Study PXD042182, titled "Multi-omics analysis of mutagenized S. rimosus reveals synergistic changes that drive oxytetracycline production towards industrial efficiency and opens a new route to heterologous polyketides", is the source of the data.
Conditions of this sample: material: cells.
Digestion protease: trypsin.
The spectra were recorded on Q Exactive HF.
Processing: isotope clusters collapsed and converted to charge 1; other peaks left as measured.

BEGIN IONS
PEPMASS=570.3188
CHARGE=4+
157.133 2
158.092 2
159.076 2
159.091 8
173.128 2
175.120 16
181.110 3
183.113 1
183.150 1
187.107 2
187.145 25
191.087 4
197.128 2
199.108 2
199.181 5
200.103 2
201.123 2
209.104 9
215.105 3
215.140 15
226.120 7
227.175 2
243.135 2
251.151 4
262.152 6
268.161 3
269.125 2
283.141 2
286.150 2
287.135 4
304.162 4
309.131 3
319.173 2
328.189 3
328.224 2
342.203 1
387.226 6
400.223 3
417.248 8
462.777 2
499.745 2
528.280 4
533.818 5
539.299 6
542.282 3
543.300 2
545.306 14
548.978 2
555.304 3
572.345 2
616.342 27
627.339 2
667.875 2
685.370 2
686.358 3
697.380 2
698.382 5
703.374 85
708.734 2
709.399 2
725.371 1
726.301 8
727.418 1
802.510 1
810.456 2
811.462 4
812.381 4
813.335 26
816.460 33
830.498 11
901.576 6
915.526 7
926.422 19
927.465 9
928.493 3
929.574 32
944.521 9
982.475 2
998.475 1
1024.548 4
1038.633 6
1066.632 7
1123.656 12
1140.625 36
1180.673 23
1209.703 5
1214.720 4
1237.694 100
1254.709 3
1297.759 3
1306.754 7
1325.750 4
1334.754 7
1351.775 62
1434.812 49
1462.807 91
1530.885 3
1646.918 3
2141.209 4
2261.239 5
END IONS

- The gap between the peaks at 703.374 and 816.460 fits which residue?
  For a gap of 113.086, the match is leucine or isoleucine (L/I), with residue mass 113.084.

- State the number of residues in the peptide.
  22 residues in total.

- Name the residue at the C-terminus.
  Arginine [R].

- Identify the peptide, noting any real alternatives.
  HAGLRPVVVHGGGPQISAQLER (prob. 0.99)

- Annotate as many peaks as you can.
  y_1	175.120
y_2	304.162
y_3	417.248
y_4	545.306
y_5	616.342
y_6	703.374
y_7	816.460
y_8	944.521
y_16	1646.918
y_21	2141.209
b_2	209.104
b_5(2+)	268.161
b_8	830.498
b_9	929.574
b_10	1066.632
b_10(2+)	533.818
b_11	1123.656
b_12	1180.673
b_13	1237.694
b_14	1334.754
b_14(2+)	667.875
b_15	1462.807
y_1-17	158.092
y_2-18	286.150
y_2-17	287.135
y_3-17	400.223
y_4-17	528.280
y_6-18	685.370
y_6-17	686.358
y_9-17	1024.548
a_2	181.110
a_8	802.510
a_9	901.576
a_10	1038.633
a_13	1209.703
a_14	1306.754
a_15	1434.812
internal SA	159.076
internal IS-28	173.128
internal IS-18	183.113
internal PV	197.128
internal AQ	200.103
internal IS	201.123
internal LE-28	215.140
internal PQ	226.120
internal LE	243.135
internal GGGP	269.125
internal GPQ	283.141
internal HGGG	309.131

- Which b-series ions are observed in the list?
  b2, b5, b8, b9, b10, b11, b12, b13, b14 and b15.

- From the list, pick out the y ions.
  y1, y2, y3, y4, y5, y6, y7, y8, y16 and y21.

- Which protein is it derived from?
  Acetylglutamate kinase (argB, A0ABY3ZAL0), residues 57 to 78.